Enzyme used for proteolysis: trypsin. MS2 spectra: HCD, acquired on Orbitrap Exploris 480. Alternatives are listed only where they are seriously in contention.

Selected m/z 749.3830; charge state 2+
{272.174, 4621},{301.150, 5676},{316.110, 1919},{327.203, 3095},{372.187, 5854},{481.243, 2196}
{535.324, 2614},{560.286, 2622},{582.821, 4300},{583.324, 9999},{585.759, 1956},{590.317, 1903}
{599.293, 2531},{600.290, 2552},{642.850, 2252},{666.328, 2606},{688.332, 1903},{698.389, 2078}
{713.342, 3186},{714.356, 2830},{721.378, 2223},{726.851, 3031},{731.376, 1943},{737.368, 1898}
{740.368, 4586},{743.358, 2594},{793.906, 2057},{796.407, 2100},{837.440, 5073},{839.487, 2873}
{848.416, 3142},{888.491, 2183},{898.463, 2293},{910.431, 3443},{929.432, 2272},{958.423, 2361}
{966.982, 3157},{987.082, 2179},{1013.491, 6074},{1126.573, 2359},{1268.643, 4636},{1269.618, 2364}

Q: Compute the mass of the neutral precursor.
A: 1496.751 Da. Working: subtract the proton mass 1.00728 from the m/z, then multiply by 2.

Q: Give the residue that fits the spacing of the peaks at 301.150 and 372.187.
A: gap=71.037; residue=alanine (A); residue mass=71.037

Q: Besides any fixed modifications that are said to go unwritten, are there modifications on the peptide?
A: No, none to report.

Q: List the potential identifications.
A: TQAAIDEAYKAGIF (0.99)

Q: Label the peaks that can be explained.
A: b3 301.150, b4 372.187, y5 535.324, b6 600.290, y6 698.389, prec-H2O 2+ 740.368, y8 898.463, y9 1013.491, y10 1126.573, y12 1268.643

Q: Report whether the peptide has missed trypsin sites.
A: 1, namely after K10.